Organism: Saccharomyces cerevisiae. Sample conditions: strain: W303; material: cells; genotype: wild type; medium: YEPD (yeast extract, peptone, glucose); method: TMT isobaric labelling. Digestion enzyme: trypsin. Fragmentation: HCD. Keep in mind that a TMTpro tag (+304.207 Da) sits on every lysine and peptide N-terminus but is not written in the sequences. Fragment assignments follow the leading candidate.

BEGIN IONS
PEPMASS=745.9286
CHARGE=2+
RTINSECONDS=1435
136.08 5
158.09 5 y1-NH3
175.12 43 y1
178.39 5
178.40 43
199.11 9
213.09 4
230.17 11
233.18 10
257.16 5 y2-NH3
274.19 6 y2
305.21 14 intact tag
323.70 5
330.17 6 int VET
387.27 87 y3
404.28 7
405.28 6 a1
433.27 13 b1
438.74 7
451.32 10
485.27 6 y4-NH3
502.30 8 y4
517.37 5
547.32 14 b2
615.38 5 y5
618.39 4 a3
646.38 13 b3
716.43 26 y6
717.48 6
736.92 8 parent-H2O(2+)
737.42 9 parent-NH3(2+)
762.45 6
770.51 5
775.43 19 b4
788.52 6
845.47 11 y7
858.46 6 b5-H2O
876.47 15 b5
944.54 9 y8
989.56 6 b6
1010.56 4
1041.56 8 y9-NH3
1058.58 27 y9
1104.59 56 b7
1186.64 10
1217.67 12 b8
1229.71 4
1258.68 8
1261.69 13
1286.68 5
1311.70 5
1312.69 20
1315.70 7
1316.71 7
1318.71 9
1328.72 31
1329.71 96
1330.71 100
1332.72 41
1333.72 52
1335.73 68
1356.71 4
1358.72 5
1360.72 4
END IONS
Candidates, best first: {"QNVETLDIVR": "near certain"}
Mods: only the fixed ones
Mass error: +0.1 ppm
Share of listed intensity explained: 41%
Bond coverage: 9 of 9
Protein's organism: Saccharomyces cerevisiae
Residues whose order the peaks leave open: none